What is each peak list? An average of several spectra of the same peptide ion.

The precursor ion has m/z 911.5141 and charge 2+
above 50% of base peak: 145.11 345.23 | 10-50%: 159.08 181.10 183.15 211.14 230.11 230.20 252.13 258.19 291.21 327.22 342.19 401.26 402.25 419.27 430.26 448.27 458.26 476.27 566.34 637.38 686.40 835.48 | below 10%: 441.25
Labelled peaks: 145.11 -> cleaved tag; 183.15 -> int(PI-CO); 211.14 -> int(PI); 230.20 -> a1; 258.19 -> b1; 291.21 -> y1; 327.22 -> b2-H2O; 342.19 -> int(MPI); 345.23 -> b2; 401.26 -> y2-H2O; 402.25 -> y2-NH3; 419.27 -> y2; 441.25 -> int(PIMV); 448.27 -> a3; 458.26 -> b3-H2O; 476.27 -> b3; 566.34 -> y3; 637.38 -> y4; 686.40 -> b5; 835.48 -> y6
Candidate sequences:
* [+144.1021]-ISMPIMVAPTAFQK[+144.1021] (prob. 99%)
Modified residues: an iTRAQ 4-plex tag on the N-terminus and an iTRAQ 4-plex tag on K14 | Calculated mass: 1821.0136 Da | Bonds covered: 9 of 13

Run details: Species of origin: Arabidopsis thaliana. Ion dissociation was performed by HCD.